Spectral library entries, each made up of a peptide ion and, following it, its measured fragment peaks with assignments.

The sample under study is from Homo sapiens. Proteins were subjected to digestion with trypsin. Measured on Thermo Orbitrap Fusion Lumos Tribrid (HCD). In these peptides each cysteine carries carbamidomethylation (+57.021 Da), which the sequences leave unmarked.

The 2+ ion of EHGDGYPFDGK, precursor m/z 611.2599
110.071	180	imm. H
129.102	44	y1-H2O
144.748	29	?
147.112	42	y1
155.680	30	?
178.284	125	?
179.048	47	?
186.123	30	y2-H2O
204.134	125	y2
220.681	28	?
221.082	48	?
221.103	99	?
249.098	116	b2-H2O
251.149	106	?
267.109	98	b2
285.007	40	?
292.137	261	?
299.060	37	?
319.162	72	y3
320.135	999	?
320.177	46	?
355.070	148	?
360.155	61	int. PFD
405.224	281	?
421.142	34	b4-H2O
429.192	104	?
433.219	283	?
451.227	43	?
478.167	64	b5-H2O
545.272	44	y5-H2O
563.283	166	y5
613.240	53	?
657.339	34	?
659.234	38	b6
669.667	39	?
669.999	40	?
670.328	43	?
783.378	37	y7
955.417	40	y9
1085.825	45	?
Certainty: 0.99

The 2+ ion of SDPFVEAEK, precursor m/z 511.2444
84.044	215	imm. E-H2O
84.081	236	imm. K-NH3
86.096	382	?
87.055	96	?
101.070	137	?
102.055	111	imm. E
110.071	332	?
115.050	174	?
120.080	335	imm. F
129.102	271	y1-H2O
130.086	222	y1-NH3
131.081	88	?
136.075	162	?
143.117	120	?
147.112	311	y1
157.060	509	?
175.071	227	a2
175.119	98	?
178.269	167	?
178.289	199	?
187.143	999	?
203.065	130	b2
215.138	100	?
217.133	399	?
233.077	145	?
245.128	287	?
258.144	185	y2-H2O
269.160	94	?
276.155	105	y2
344.197	132	int. PFV
347.192	211	y3
410.215	288	y7²⁺
417.247	119	?
447.225	94	int. FVEA
458.225	90	y4-H2O
473.241	106	int. PFVE
476.234	274	y4
575.301	375	y5
722.371	302	y6
819.421	86	y7
Certainty: 0.99

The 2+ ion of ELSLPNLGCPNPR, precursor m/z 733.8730
102.055	32	a1
113.830	34	?
120.080	29	?
173.128	83	int. LS-CO
175.118	32	y1
178.286	78	?
197.128	75	?
201.123	58	int. LS
212.102	226	int. PN
215.138	270	a2
225.122	229	b2-H2O
226.118	216	?
243.133	128	b2
255.144	84	y2-NH3
272.171	100	y2
284.160	43	?
294.144	247	?
296.197	24	?
312.155	339	b3-H2O
325.187	74	int. LPN
330.165	115	b3
357.159	64	?
369.188	27	y3-NH3
382.208	35	int. PNLG
457.214	28	?
466.240	59	y4-NH3
474.237	120	?
483.267	233	y4
512.754	115	y9²⁺
542.239	60	int. PNLGC
643.298	93	y5
700.319	387	y6
813.402	170	y7
910.424	30	y8-NH3
927.445	139	y8
938.415	29	?
1007.473	64	y9-NH3
1024.497	999	y9
1137.581	33	y10
1224.615	43	y11
Certainty: 0.99